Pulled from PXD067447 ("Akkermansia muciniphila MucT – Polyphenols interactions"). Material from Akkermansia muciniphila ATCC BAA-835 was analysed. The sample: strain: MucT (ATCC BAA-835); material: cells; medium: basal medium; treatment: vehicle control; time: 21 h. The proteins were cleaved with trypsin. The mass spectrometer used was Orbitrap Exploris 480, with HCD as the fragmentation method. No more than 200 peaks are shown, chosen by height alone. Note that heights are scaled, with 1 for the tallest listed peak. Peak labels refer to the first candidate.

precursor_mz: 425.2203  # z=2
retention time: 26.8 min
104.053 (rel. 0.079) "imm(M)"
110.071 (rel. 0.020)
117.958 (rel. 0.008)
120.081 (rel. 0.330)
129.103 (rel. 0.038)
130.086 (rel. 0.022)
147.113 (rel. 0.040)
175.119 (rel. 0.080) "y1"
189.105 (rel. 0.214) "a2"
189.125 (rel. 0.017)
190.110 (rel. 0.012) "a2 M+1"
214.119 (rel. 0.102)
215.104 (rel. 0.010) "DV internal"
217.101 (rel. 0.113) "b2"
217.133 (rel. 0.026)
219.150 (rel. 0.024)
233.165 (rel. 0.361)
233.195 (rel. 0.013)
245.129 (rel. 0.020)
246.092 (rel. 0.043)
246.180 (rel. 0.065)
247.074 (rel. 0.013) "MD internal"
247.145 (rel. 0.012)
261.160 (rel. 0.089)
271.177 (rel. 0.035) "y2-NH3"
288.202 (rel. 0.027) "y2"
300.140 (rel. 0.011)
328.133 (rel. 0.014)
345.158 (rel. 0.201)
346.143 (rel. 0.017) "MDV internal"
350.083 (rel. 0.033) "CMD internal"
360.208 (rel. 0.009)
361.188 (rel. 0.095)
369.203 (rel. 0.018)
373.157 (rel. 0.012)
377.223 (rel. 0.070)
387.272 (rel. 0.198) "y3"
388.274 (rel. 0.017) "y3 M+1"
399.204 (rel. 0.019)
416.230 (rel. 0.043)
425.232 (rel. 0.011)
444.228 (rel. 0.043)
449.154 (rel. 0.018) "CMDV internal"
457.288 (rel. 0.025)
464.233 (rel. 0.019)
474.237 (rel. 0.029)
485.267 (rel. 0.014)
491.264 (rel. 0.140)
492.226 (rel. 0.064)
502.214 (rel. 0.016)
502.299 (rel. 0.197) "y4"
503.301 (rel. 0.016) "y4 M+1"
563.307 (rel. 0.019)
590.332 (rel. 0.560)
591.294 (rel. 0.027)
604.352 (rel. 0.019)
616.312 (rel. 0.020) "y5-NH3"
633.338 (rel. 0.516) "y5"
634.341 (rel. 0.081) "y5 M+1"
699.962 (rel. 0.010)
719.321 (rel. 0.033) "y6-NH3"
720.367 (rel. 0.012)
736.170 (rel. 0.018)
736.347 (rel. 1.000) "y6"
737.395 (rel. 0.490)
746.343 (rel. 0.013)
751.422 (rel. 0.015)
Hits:
  ICMDVLR (almost certain)
Formula: C35H64N10O10S2
Share of listed intensity explained: 45%
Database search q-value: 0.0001
From protein: 3'-phosphate/5'-hydroxy nucleic acid ligase (Amuc_0909, B2UQK6)
Species: Akkermansia muciniphila
Precursor neutral mass: 848.426 Da
Order taken from the database: none